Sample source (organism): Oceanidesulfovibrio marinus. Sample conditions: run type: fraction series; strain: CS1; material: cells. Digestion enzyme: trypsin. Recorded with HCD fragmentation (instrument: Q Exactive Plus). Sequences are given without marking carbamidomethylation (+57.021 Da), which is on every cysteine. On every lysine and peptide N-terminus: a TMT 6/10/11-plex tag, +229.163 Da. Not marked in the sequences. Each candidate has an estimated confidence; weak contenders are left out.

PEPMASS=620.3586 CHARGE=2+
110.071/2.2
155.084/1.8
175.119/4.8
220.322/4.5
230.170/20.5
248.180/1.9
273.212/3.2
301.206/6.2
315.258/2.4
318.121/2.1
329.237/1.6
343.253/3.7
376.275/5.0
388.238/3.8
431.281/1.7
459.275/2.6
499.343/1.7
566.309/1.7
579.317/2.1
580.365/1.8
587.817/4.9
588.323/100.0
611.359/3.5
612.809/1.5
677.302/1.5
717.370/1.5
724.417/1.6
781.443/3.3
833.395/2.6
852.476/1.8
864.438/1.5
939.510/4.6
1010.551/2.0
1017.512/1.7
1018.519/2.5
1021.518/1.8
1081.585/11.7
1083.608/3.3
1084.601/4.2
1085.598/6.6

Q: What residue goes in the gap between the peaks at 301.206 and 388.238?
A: It works out to 87.032, which fits serine (S) (residue mass 87.032).

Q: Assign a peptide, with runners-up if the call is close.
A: ASAGGSGFK
Confidence: 0.99

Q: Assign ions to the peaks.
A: cleaved tag at 230.170, a(1) at 273.212, b(1) at 301.206, y(1) at 376.275, b(2) at 388.238, a(3) at 431.281, b(3) at 459.275, y(3) at 580.365, b(7) at 717.370, y(5) at 724.417, y(6) at 781.443, y(7) at 852.476, b(8) at 864.438, y(8) at 939.510

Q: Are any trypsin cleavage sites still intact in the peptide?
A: No.

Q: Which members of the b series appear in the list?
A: b1, b2, b3, b7 and b8.